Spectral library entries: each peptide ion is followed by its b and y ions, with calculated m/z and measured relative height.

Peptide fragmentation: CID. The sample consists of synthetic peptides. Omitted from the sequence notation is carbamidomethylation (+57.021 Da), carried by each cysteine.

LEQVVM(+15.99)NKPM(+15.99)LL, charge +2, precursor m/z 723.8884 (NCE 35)
(243.13 0.09) = b2
(245.19 0.08) = y2
(371.19 0.25) = b3
(392.22 0.02) = y3
(439.73 0.02) = y7++
(470.26 0.28) = b4
(489.27 0.58) = y4
(528.28 0.06) = b9++
(538.80 0.02) = y9++
(569.33 0.44) = b5
(601.80 0.28) = b10++
(602.83 1.00) = y10++
(617.37 0.20) = y5
(658.34 0.53) = b11++
(667.35 0.10) = y11++
(716.36 0.32) = b6
(731.41 0.20) = y6
(830.41 0.16) = b7
(878.45 0.64) = y7
(958.50 0.45) = b8
(977.52 0.57) = y8
(1055.56 0.02) = b9
(1076.58 0.24) = y9
(1202.59 0.09) = b10
(1204.64 0.06) = y10

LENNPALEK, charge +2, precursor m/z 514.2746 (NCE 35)
(243.13 0.33) = b2
(276.16 0.07) = y2
(357.18 0.05) = b3
(389.24 0.09) = y3
(393.21 0.03) = y7++
(457.73 0.03) = y8++
(460.28 0.02) = y4
(471.22 0.12) = b4
(557.33 0.31) = y5
(639.31 0.04) = b6
(671.37 0.15) = y6
(752.39 0.04) = b7
(785.42 1.00) = y7
(881.44 0.04) = b8
(914.46 0.08) = y8

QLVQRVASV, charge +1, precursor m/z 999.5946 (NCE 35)
(341.22 0.09) = b3
(469.28 0.04) = b4
(531.32 0.12) = y5
(625.38 0.42) = b5
(659.38 0.11) = y6
(724.45 0.16) = b6
(758.45 0.10) = y7
(795.48 0.18) = b7
(871.54 0.08) = y8
(882.52 1.00) = b8

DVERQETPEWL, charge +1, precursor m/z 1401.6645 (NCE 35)
(500.25 0.05) = b4
(544.28 0.05) = y4
(628.30 0.04) = b5
(645.32 0.02) = y5
(757.35 0.24) = b6
(858.40 0.08) = b7
(955.45 0.01) = b8
(1058.53 0.42) = y8
(1084.49 0.55) = b9
(1187.57 0.04) = y9
(1270.57 0.14) = b10
(1286.64 1.00) = y10

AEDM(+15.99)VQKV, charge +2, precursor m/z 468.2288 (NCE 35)
(201.09 0.31) = b2
(246.18 0.77) = y2
(316.11 0.06) = b3
(368.19 0.16) = y6++
(374.24 0.20) = y3
(409.69 0.60) = b7++
(432.71 0.11) = y7++
(463.15 0.01) = b4
(473.31 0.03) = y4
(562.22 0.26) = b5
(620.34 0.06) = y5
(690.28 1.00) = b6
(735.37 0.71) = y6
(818.37 0.28) = b7
(864.41 0.01) = y7

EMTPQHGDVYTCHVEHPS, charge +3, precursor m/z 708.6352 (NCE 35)
(203.10 0.08) = y2
(235.11 0.03) = y4++
(340.16 0.05) = y3
(353.17 0.03) = y6++
(362.14 0.02) = b3
(362.66 0.02) = b6++
(433.18 0.05) = y7++
(469.20 0.10) = y4
(483.71 0.17) = y8++
(498.22 0.02) = b9++
(565.24 0.14) = y9++
(568.27 0.15) = y5
(579.75 0.02) = b10++
(587.25 0.03) = b5
(614.77 0.81) = y10++
(630.27 0.07) = b11++
(672.29 0.10) = y11++
(700.80 0.17) = y12++
(724.31 0.05) = b6
(769.33 0.49) = y13++
(778.82 0.08) = b13++
(781.33 0.22) = b7
(828.35 0.14) = b14++
(833.36 0.07) = y14++
(865.36 0.14) = y7
(881.88 0.69) = y15++
(892.87 0.17) = b15++
(896.36 0.19) = b8
(932.41 0.32) = y16++
(961.40 1.00) = b16++
(966.41 0.14) = y8
(995.43 0.05) = b9
(1129.47 0.03) = y9
(1158.49 0.03) = b10

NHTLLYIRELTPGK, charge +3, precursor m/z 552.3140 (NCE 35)
(252.11 0.16) = b2
(301.19 0.16) = y3
(353.16 0.02) = b3
(402.23 0.05) = y4
(457.28 0.02) = y8++
(506.29 0.02) = b8++
(538.81 0.07) = y9++
(570.81 0.05) = b9++
(595.35 0.07) = y10++
(627.35 0.14) = b10++
(651.89 0.19) = y11++
(677.88 0.14) = b11++
(702.42 1.00) = y12++
(742.39 0.02) = b6
(754.91 0.09) = b13++
(770.95 0.05) = y13++

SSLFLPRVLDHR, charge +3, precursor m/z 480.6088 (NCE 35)
(175.07 0.08) = b2
(270.65 0.22) = y4++
(288.16 0.05) = b3
(312.18 0.39) = y2
(427.20 0.03) = y3
(435.22 0.06) = b4
(446.76 0.24) = y7++
(503.30 0.29) = y8++
(507.31 0.01) = b9++
(540.29 0.01) = y4
(548.31 0.05) = b5
(564.82 0.03) = b10++
(576.84 0.79) = y9++
(633.38 1.00) = y10++
(676.89 0.06) = y11++

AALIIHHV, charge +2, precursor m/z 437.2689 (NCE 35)
(143.08 0.05) = b2
(255.15 0.21) = y2
(256.17 0.48) = b3
(310.20 0.05) = b6++
(366.23 1.00) = y6++
(369.25 0.29) = b4
(378.73 0.41) = b7++
(392.20 0.26) = y3
(401.75 0.21) = y7++
(482.33 0.05) = b5
(505.29 0.88) = y4
(618.37 0.58) = y5
(619.39 0.22) = b6
(731.46 0.21) = y6
(756.45 0.06) = b7

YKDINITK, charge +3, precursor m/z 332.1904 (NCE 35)
(147.11 0.13) = y1
(181.13 0.10) = y3++
(204.10 0.01) = b3++
(238.15 0.27) = y4++
(248.16 0.74) = y2
(260.64 0.03) = b4++
(292.17 0.03) = b2
(294.69 0.73) = y5++
(317.66 0.71) = b5++
(352.20 0.08) = y6++
(361.24 1.00) = y3
(374.21 0.10) = b6++
(407.19 0.37) = b3
(416.25 0.44) = y7++
(424.73 0.05) = b7++
(475.29 0.18) = y4
(520.28 0.10) = b4
(634.32 0.17) = b5

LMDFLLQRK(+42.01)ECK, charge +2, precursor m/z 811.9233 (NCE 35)
(245.13 0.01) = b2
(307.14 0.17) = y2
(360.16 0.09) = b3
(436.19 0.03) = y3
(445.73 0.03) = y6++
(502.27 0.05) = y7++
(507.23 0.07) = b4
(509.28 0.01) = b8++
(558.81 0.05) = y8++
(594.33 0.02) = b9++
(606.29 0.11) = y4
(620.31 0.10) = b5
(632.35 1.00) = y9++
(658.86 0.04) = b10++
(689.86 0.30) = y10++
(733.40 0.12) = b6
(738.87 0.15) = b11++
(755.38 0.15) = y11++
(762.39 0.25) = y5
(861.45 0.03) = b7
(890.45 0.32) = y6
(1003.54 0.37) = y7
(1017.55 0.14) = b8
(1116.62 0.12) = y8
(1187.66 0.12) = b9
(1263.69 0.03) = y9
(1316.70 0.63) = b10
(1378.71 0.07) = y10
(1476.73 0.08) = b11

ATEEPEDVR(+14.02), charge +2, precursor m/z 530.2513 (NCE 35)
(173.09 0.04) = b2
(189.13 0.05) = y1
(288.20 0.13) = y2
(302.13 0.04) = b3
(315.17 0.19) = y5++
(403.23 0.07) = y3
(431.18 0.43) = b4
(444.21 0.25) = y7++
(494.73 0.10) = y8++
(629.33 1.00) = y5
(657.27 0.01) = b6
(758.37 0.24) = y6
(772.30 0.08) = b7
(871.37 0.04) = b8
(887.41 0.17) = y7

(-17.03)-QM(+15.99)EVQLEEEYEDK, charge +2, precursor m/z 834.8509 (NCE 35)
(259.07 0.10) = b2
(262.14 0.05) = y2
(388.12 0.30) = b3
(391.18 0.08) = y3
(471.19 0.01) = y7++
(487.19 0.48) = b4
(554.25 0.25) = y4
(591.76 0.05) = y9++
(615.24 0.26) = b5
(641.30 0.02) = y10++
(683.29 0.26) = y5
(705.82 0.08) = y11++
(728.33 0.70) = b6
(779.33 0.11) = y12++
(812.33 1.00) = y6
(857.37 0.28) = b7
(941.37 0.60) = y7
(986.41 0.12) = b8
(1054.46 0.60) = y8
(1115.46 0.16) = b9
(1182.52 0.71) = y9
(1278.52 0.10) = b10
(1281.58 0.07) = y10
(1407.56 0.08) = b11
(1410.63 0.02) = y11
(1522.59 0.03) = b12

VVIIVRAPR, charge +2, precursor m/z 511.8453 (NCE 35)
(175.12 0.29) = y1
(199.14 0.81) = b2
(250.16 0.04) = y4++
(272.17 0.20) = y2
(299.69 0.08) = y5++
(312.23 0.43) = b3
(343.21 0.42) = y3
(356.23 0.24) = y6++
(376.26 0.01) = b7++
(412.78 1.00) = y7++
(425.31 0.19) = b4
(462.31 0.42) = y8++
(499.31 0.20) = y4
(524.38 0.06) = b5
(598.38 0.25) = y5
(680.48 0.38) = b6
(711.46 0.27) = y6
(751.52 0.20) = b7
(824.55 0.29) = y7
(848.57 0.20) = b8